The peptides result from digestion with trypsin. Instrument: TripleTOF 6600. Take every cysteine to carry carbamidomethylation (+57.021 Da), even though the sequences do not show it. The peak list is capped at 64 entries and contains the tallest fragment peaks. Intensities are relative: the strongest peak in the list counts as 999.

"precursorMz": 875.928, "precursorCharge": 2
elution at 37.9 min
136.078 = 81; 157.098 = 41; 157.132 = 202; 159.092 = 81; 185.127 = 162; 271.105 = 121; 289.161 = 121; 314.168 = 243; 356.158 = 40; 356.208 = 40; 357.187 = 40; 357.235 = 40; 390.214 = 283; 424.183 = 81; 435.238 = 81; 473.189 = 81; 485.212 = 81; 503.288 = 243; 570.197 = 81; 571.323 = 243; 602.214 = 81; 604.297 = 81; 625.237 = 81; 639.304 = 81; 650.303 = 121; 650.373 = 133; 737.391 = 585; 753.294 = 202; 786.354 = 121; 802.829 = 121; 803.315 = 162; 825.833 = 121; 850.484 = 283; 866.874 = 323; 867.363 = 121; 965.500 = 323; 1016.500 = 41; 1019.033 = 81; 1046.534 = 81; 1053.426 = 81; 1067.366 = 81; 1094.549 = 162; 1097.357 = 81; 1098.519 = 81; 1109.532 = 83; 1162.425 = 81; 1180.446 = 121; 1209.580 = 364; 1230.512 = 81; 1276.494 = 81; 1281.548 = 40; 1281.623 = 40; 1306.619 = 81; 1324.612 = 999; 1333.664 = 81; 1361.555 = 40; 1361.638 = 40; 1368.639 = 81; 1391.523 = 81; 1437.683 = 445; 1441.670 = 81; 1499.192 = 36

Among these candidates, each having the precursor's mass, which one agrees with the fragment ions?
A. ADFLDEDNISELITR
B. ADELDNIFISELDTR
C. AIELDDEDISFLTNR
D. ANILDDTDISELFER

Choice C, AIELDDEDISFLTNR.

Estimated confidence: 99%
Interpreted peaks:
1324.612  y11
737.391  y6
1437.683  y12
1209.580  y10
965.500  y8
850.484  y7
390.214  y3
314.168  b3
503.288  y4
157.132  a2
185.127  b2
1094.549  y9
650.373  y5
289.161  y2
786.354  b7
473.189  ELDD internal
639.304  b6-H2O
1361.638  b12